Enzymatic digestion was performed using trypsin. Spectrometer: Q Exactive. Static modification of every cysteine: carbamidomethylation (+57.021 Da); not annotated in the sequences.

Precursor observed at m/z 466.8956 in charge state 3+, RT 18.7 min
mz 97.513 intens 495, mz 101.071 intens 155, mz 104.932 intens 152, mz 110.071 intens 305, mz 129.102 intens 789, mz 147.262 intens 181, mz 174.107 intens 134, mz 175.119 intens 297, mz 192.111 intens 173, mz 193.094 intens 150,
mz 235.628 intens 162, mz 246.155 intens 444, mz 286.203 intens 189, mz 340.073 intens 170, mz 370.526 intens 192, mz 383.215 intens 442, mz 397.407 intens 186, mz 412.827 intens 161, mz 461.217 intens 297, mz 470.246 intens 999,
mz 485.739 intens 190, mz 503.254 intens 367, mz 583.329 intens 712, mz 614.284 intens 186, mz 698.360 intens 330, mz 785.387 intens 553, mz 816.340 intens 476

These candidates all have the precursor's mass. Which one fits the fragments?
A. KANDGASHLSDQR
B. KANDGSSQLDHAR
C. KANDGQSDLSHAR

(C)
b and y ions that find a matching peak: 2 for A, 5 for B and 12 for C.

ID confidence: 0.99
Fragment annotation: 175.119 [y1], 246.155 [y2], 383.215 [y3], 192.111 [y3^2], 470.246 [y4], 235.628 [y4^2], 583.329 [y5], 698.360 [y6], 785.387 [y7], 485.739 [y9^2], 614.284 [b6], 816.340 [b8], 461.217 [parent-17^3], 101.071 [imm Q], 110.071 [imm H]